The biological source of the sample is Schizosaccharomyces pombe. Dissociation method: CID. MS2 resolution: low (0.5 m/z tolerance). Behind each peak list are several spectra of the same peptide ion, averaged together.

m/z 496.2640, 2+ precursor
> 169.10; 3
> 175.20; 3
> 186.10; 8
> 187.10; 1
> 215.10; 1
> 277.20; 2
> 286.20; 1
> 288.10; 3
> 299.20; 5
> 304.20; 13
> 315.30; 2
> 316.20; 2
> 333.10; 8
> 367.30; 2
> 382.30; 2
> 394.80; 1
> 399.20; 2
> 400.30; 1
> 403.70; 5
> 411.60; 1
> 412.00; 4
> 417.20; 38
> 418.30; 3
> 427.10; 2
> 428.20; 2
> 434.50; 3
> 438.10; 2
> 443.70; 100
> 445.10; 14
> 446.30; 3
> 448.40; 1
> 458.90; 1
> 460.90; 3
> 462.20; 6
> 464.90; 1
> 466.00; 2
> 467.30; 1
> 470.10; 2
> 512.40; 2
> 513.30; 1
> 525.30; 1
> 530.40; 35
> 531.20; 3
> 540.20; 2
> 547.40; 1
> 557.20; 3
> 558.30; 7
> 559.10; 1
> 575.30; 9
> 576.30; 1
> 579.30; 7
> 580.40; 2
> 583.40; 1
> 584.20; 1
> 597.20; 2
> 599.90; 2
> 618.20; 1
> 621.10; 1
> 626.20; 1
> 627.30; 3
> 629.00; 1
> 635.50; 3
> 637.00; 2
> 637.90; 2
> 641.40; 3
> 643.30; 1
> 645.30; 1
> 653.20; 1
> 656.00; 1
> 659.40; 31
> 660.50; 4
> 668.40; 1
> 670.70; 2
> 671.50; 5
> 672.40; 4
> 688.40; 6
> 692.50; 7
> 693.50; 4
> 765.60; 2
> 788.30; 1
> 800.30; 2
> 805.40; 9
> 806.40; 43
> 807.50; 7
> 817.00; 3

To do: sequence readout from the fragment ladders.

The neutral mass is 990.513 Da for the 2+ precursor at m/z 496.2640.

y fragments, read from the C-terminus, starting with one water and one proton (19.018):
y1 175.20: +156.18 = R
y2 304.20: +129.00 = E
y3 417.20: +113.00 = L/I
y4 530.40: +113.20 = L/I
y5 659.40: +129.00 = E
y6 806.40: +147.00 = F
What is left from the last y ion to MH+: 185.12 = a mass that would fit A + N, or G + K/Q

b ions: N-terminus first, starting mass one proton (1.007):
b2 186.10: +185.09 = a mass that would fit A + N, or G + K/Q
b3 333.10: +147.00 = F
b4 462.20: +129.10 = E
b5 575.30: +113.10 = L/I
b6 688.40: +113.10 = L/I
From the last b ion to the whole peptide (MH+, less water): 285.11 = a mass that would fit E + R, or V + W

Result: [185.09]FELLER, incomplete where a mass is shown. Each L may be isoleucine.

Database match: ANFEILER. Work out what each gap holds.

The gap of 185.09 is AN, calculated 185.080.
Calculated mass 990.513 Da; observed 990.513 Da.

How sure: 99%
What each peak is:
- 169.10: b2-NH3
- 175.20: y1
- 186.10: b2
- 304.20: y2
- 333.10: b3
- 403.70: y6++
- 417.20: y3
- 418.30: y3 13C
- 445.10: b4-NH3
- 446.30: b4-NH3 13C
- 460.90: y7++
- 462.20: b4
- 530.40: y4
- 557.20: b5-H2O
- 558.30: b5-NH3
- 575.30: b5
- 576.30: b5 13C
- 641.40: y5-H2O
- 659.40: y5
- 660.50: y5 13C
- 688.40: b6
- 800.30: b7-NH3
- 806.40: y6
- 807.50: y6 13C